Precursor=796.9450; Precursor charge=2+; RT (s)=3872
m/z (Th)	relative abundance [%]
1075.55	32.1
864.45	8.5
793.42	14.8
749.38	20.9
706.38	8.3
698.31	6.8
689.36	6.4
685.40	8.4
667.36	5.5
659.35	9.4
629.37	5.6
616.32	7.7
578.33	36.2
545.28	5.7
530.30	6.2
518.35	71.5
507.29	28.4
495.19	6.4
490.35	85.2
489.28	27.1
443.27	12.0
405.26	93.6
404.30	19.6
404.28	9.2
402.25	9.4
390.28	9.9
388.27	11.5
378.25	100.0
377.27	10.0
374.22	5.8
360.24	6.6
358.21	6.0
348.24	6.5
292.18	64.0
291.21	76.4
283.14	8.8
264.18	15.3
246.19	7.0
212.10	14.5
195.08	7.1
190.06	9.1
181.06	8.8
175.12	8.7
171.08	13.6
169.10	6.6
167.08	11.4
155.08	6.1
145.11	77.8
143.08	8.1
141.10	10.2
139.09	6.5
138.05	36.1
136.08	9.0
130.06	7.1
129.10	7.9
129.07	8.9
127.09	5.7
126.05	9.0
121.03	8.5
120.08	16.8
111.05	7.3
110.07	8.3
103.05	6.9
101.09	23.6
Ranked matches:
1. (+144.10)-FLIPNASQAESK(+144.10) | secure
Mods: an iTRAQ 4-plex tag on the N-terminus and an iTRAQ 4-plex tag on K12; Molecular formula: C66[13C]6H117N17[15N]2O21; Precursor error: -3.7 ppm; Share of listed intensity explained: 66%; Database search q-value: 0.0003; Protein: 14-3-3 protein zeta/delta (YWHAZ, P63104); Location: 104-115
What each peak is: {"imm. F": 120.08, "whole tag": 145.11, "int(PN)": 212.10, "a1": 264.18, "int(PNA)": 283.14, "y1": 291.21, "b1": 292.18, "y2-H2O": 360.24, "a2": 377.27, "y2": 378.25, "b2": 405.26, "y3-H2O": 489.28, "a3": 490.35, "y3": 507.29, "b3": 518.35, "y4": 578.33, "y5-NH3": 689.36, "y5": 706.38, "y6": 793.42, "y7": 864.45, "y9": 1075.55}

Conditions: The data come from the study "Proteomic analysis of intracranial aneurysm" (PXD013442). The sample derives from Homo sapiens. The sample: material: brain vessel tissue; groups in itraq mix: control and three intracranial aneurysm subgroups (pooled). Cleaved with trypsin. Fragmentation by HCD; spectra measured on LTQ Orbitrap.